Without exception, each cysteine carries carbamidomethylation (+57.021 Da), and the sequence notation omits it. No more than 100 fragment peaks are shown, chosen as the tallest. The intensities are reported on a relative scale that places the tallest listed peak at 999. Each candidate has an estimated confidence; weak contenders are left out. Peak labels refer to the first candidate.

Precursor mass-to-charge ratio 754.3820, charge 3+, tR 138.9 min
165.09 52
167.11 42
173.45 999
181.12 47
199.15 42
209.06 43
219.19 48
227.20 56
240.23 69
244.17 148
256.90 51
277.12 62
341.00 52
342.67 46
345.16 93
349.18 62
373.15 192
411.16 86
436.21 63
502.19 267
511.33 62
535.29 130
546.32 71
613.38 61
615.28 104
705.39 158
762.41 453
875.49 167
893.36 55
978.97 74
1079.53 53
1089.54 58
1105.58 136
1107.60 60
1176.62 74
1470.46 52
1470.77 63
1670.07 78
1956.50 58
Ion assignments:
* 349.18 = y3 +SSR
* 436.21 = y4 +S
* 535.29 = y5 +V
* 705.39 = y7 +GI
* 762.41 = y8 +G
* 875.49 = y9 +I
* 1105.58 = y11 +TE
* 1176.62 = y12 +A
* 373.15 = b3 +(-17.03)-QNF
* 502.19 = b4 +E
* 615.28 = b5 +L
* 209.06 = b2-17
* 345.16 = a3
* 277.12 = int FE
Best candidate: (-17.03)-QNFELLEDLATEIGGIVSSSR (near certain, 99%)
Modifications: cyclisation to pyroglutamate on the N-terminus
Formula: C98H157N25O36
Cleavages seen: 11 of 20
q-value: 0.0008
Protein: Electron transfer flavoprotein FAD-binding domain protein (etfA, D5RDU7)
Residues: 283-303
Observed mass: 2260.124 Da
Residues whose order the peaks leave open: Q1-F3, L6-L9, T11-E12, G15-I16, S19-R21

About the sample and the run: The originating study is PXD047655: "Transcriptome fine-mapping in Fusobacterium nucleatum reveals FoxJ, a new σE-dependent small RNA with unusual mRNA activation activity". The material is from Fusobacterium nucleatum subsp. nucleatum ATCC 23726. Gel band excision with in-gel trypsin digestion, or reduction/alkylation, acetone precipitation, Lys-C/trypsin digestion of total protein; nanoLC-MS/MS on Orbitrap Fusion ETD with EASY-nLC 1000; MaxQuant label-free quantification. Sample conditions: strain: ATCC 23726; material: cells; genome: NZ_CP028109.1. Proteins were cut into peptides with trypsin. Measured on Orbitrap Fusion (HCD).